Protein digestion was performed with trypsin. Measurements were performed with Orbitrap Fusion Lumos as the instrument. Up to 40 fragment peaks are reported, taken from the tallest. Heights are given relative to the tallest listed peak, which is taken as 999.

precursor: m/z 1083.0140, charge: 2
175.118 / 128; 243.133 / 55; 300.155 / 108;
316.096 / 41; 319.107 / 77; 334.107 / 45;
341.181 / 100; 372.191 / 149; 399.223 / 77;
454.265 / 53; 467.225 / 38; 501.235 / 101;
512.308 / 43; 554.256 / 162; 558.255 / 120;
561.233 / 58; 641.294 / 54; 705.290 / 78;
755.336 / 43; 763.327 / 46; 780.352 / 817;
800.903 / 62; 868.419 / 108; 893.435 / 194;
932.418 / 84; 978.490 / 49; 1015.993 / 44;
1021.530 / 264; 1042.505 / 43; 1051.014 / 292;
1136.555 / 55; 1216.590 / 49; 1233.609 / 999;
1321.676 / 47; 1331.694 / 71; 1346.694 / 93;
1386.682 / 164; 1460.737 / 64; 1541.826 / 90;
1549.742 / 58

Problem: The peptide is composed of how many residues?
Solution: Number of residues: 18.

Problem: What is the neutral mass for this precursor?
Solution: Multiplying (m/z − 1.00728) by 2 gives a neutral mass of 2164.013 Da.

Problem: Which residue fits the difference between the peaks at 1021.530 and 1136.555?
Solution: The residue matching the gap of 115.025 is aspartate (D), residue mass 115.027.

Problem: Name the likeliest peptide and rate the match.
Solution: (pyro)-QFLEGM(ox)NLPDKLPESYER
ID confidence: 0.99

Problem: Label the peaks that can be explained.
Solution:
- y1+, 175.12
- internal-LE, 243.13
- internal-LEG, 300.16
- internal-EGM(ox)-H2O, 316.10
- internal-GM(ox)N, 319.11
- internal-EGM(ox), 334.11
- internal-PDK, 341.18
- b3+, 372.19
- internal-LPDK, 454.27
- y3+, 467.23
- b4+, 501.24
- y4+, 554.26
- b5+, 558.26
- b6-CH4SO+, 641.29
- b6+, 705.29
- b7-CH4SO+, 755.34
- y6-NH3+, 763.33
- y6+, 780.35
- b8-CH4SO+, 868.42
- y7+, 893.44
- b8+, 932.42
- y8+, 1021.53
- precursor-CH4SO++, 1051.01
- y9+, 1136.56
- y10-NH3+, 1216.59
- y10+, 1233.61
- b12-CH4SO+, 1321.68
- y11+, 1346.69
- y12+, 1460.74